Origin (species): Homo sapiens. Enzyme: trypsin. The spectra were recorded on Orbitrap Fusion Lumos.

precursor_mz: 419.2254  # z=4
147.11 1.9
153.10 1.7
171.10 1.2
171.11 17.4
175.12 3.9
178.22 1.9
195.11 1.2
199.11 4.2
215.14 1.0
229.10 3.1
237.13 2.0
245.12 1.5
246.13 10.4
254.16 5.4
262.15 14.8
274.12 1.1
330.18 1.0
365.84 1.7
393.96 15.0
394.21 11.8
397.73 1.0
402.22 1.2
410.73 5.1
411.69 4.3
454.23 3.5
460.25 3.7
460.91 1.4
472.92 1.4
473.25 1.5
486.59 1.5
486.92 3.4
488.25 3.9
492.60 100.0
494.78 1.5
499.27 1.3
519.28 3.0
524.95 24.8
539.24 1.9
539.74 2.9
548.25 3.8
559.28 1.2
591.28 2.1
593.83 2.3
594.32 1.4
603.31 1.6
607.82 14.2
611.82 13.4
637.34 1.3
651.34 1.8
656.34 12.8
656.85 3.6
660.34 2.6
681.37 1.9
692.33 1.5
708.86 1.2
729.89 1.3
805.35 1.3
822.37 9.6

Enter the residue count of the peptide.
It has 15 residues.

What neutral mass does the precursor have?
Result 1672.872 Da; calc: (m/z − 1.00728) × 4.

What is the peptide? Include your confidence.
TPPRPQGQRPAPESR, probability 0.99

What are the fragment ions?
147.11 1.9 ?
153.10 1.7 ?
171.10 1.2 ?
171.11 17.4 a2
175.12 3.9 y1
178.22 1.9 ?
195.11 1.2 internal-PP
199.11 4.2 b2
215.14 1.0 ?
229.10 3.1 ?
237.13 2.0 ?
245.12 1.5 y2-NH3
246.13 10.4 ?
254.16 5.4 internal-PR
262.15 14.8 y2
274.12 1.1 ?
330.18 1.0 b6-H2O++
365.84 1.7 ?
393.96 15.0 y14++++
394.21 11.8 y14++++ iso1
397.73 1.0 ?
402.22 1.2 ?
410.73 5.1 ?
411.69 4.3 ?
454.23 3.5 ?
460.25 3.7 y12+++
460.91 1.4 ?
472.92 1.4 ?
473.25 1.5 ?
486.59 1.5 ?
486.92 3.4 ?
488.25 3.9 y4
492.60 100.0 y13+++
494.78 1.5 ?
499.27 1.3 y9++
519.28 3.0 ?
524.95 24.8 y14+++
539.24 1.9 ?
539.74 2.9 ?
548.25 3.8 ?
559.28 1.2 y5
591.28 2.1 ?
593.83 2.3 b11++
594.32 1.4 ?
603.31 1.6 y11-NH3++
607.82 14.2 ?
611.82 13.4 y11++
637.34 1.3 ?
651.34 1.8 ?
656.34 12.8 y6
656.85 3.6 ?
660.34 2.6 b6-NH3
681.37 1.9 ?
692.33 1.5 ?
708.86 1.2 ?
729.89 1.3 y13-NH3++
805.35 1.3 ?
822.37 9.6 ?